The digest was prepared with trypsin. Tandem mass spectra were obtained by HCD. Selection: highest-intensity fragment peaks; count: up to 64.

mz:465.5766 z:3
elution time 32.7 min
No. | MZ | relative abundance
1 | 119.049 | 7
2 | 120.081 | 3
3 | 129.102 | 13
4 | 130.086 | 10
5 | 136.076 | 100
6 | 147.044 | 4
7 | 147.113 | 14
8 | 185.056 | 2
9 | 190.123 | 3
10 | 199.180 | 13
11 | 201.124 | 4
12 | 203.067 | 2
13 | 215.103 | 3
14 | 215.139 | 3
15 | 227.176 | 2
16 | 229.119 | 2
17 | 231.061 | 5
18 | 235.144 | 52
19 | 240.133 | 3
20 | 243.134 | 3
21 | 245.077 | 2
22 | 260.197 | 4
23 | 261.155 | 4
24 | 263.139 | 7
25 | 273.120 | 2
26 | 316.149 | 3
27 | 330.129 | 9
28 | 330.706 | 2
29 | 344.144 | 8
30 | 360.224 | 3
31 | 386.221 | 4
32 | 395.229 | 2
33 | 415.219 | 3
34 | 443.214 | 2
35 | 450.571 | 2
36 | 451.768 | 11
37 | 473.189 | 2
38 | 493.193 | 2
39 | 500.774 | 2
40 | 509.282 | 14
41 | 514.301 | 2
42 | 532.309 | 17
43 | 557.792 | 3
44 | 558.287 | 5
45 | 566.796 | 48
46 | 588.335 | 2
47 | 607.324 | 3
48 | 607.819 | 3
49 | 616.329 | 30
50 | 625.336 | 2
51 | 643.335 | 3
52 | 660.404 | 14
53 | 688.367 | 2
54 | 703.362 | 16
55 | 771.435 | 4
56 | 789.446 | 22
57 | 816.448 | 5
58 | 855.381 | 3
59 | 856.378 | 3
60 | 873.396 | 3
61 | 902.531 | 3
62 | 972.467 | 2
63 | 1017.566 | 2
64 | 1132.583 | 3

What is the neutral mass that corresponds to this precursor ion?
First m/z − 1.00728, then × 3: 1393.708 Da.

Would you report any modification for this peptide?
None to report.

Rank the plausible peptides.
YVDDIEKGNTIK
Confidence in the match: 0.99

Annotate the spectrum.
y1 147.113
y2 260.197
y5 532.309
y6 660.404
y6(2+) 330.706
y7 789.446
y7(2+) 395.229
y8 902.531
y8(2+) 451.768
y9 1017.566
y9(2+) 509.282
y10 1132.583
y10(2+) 566.796
y11(2+) 616.329
b2 263.139
b4 493.193
y1-18 129.102
y1-17 130.086
y5-18 514.301
y7-18 771.435
y7-18(2+) 386.221
y9-17(2+) 500.774
y10-18(2+) 557.792
y10-17(2+) 558.287
y11-18(2+) 607.324
y11-17(2+) 607.819
a2 235.144
int(DI-28) 201.124
int(DD-28) 203.067
int(VD) 215.103
int(TI) 215.139
int(DI) 229.119
int(DD) 231.061
int(IE) 243.134
int(GNT) 273.120
int(VDD) 330.129
int(DDI) 344.144
int(VDDI) 443.214
int(DDIE) 473.189
imm(Y) 136.076